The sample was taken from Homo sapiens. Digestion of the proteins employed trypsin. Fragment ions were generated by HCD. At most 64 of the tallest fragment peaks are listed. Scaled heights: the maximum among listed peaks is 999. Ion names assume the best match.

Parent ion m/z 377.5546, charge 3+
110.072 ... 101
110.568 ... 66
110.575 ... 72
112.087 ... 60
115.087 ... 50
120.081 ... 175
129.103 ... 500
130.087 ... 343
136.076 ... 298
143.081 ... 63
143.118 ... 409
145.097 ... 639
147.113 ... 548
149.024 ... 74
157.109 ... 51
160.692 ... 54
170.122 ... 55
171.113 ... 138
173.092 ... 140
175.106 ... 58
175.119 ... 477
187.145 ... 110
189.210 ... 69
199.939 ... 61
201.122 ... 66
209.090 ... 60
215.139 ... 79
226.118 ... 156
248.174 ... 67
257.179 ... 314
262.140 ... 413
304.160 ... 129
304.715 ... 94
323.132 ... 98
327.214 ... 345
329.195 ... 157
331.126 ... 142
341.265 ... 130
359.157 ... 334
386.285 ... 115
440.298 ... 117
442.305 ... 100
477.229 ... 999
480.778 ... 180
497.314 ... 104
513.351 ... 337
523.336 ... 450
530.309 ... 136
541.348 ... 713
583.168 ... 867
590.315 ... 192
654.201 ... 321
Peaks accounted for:
* 129.103 = y1-H2O+
* 130.087 = y1-NH3+
* 143.081 = a1+
* 147.113 = y1+
Peptide call: (+42.01)-QALWLTKTK
Reliability: outside chance, 35%
Other possibilities: RLRINMEAK, outside chance, 10%